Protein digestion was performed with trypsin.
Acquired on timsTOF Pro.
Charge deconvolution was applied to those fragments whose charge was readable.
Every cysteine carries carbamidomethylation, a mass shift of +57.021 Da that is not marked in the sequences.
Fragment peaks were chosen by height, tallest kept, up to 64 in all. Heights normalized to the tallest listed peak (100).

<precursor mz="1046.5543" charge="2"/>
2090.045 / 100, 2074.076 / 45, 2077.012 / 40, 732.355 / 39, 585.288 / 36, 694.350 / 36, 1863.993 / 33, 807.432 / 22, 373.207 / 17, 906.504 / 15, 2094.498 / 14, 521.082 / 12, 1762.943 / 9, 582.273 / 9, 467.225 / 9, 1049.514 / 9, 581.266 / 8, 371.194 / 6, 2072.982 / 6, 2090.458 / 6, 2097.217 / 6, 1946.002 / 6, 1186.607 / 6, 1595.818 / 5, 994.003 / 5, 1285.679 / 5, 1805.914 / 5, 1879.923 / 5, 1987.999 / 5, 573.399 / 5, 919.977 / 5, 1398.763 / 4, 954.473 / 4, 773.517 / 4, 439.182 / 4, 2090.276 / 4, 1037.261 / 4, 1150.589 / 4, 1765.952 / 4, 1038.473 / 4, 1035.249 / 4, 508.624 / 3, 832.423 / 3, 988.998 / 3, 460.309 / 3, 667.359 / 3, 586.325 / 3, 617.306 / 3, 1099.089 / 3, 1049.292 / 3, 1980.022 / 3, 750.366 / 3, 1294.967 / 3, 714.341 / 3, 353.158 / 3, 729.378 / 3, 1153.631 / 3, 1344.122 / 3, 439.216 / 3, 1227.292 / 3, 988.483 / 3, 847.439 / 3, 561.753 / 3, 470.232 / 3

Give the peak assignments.
373.207 (y3); 585.288 (y5); 732.355 (y6); 1186.607 (y10); 1285.679 (y11); 1398.763 (y12); 1762.943 (y15); 1863.993 (y16); 467.225 (b4); 581.266 (b5); 694.350 (b6); 807.432 (b7); 906.504 (b8); 1946.002 (b17); 714.341 (y6-H2O); 353.158 (int(THN)); 439.182 (int(PDPE))

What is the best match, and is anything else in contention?
IDTHNIIVNQLVFPDPEK
Match probability: 99%

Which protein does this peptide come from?
ATPase GET3 (Get3, O54984), residues 270 to 287.

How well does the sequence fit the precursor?
The m/z should be 1046.5573 in theory, so the error is -2.9 ppm.